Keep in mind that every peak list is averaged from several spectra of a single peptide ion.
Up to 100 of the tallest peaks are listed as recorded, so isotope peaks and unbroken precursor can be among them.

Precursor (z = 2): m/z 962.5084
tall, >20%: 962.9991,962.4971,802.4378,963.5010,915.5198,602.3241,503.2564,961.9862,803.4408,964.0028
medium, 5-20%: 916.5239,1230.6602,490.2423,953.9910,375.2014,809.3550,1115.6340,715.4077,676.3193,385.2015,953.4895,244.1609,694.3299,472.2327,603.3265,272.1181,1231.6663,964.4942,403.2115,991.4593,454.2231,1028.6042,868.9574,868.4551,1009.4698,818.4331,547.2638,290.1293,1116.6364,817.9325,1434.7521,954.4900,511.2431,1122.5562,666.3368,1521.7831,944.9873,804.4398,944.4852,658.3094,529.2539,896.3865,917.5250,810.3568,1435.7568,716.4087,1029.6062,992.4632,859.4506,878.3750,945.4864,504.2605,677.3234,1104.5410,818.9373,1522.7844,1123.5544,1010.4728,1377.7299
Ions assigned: 244.1609 -> y2 +PK, 375.2014 -> y3 +M, 503.2564 -> y4 +Q, 602.3241 -> y5 +V, 715.4077 -> y6 +I, 802.4378 -> y7 +S, 915.5198 -> y8 +L, 1028.6042 -> y9 +L, 1115.6340 -> y10 +S, 1230.6602 -> y11 +D, 1377.7299 -> y12 +F, 1434.7521 -> y13 +G, 1521.7831 -> y14 +S, 817.9325 -> y15++ +L, 868.4551 -> y16++ +T, 290.1293 -> b3 +TST, 403.2115 -> b4 +L, 490.2423 -> b5 +S, 547.2638 -> b6 +G, 694.3299 -> b7 +F, 809.3550 -> b8 +D, 896.3865 -> b9 +S, 1009.4698 -> b10 +L, 1122.5562 -> b11 +L, 859.4506 -> y16-H2O++, 272.1181 -> b3-H2O, 385.2015 -> b4-H2O, 472.2327 -> b5-H2O, 529.2539 -> b6-H2O, 676.3193 -> b7-H2O, 878.3750 -> b9-H2O, 991.4593 -> b10-H2O, 1104.5410 -> b11-H2O, 666.3368 -> a7, 953.4895 -> precursor-H2O++, 962.4971 -> precursor++, 504.2605 -> y4 iso1, 603.3265 -> y5 iso1, 677.3234 -> b7-H2O iso1, 716.4087 -> y6 iso1, 803.4408 -> y7 iso1, 804.4398 -> y7 iso2, 810.3568 -> b8 iso1, 818.4331 -> y15++ iso1, 818.9373 -> y15++ iso2, 868.9574 -> y16++ iso1, 916.5239 -> y8 iso1, 917.5250 -> y8 iso2, 953.9910 -> precursor-H2O++ iso1, 954.4900 -> precursor-H2O++ iso2, 962.9991 -> precursor++ iso1, 963.5010 -> precursor++ iso2, 964.0028 -> precursor++ iso3, 992.4632 -> b10-H2O iso1, 1010.4728 -> b10 iso1, 1029.6062 -> y9 iso1, 1116.6364 -> y10 iso1, 1123.5544 -> b11 iso1, 1231.6663 -> y11 iso1, 1435.7568 -> y13 iso1, 1522.7844 -> y14 iso1
Leading candidate: TSTLSGFDSLLSIVQMPK (confidence 0.99)
Mods: none
Explained intensity: 92%
Bond coverage: 15 of 17
Residues the ladder does not order: T1-S2, P17-K18

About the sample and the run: The sample under study is from Zea mays. Fragmentation used: CID.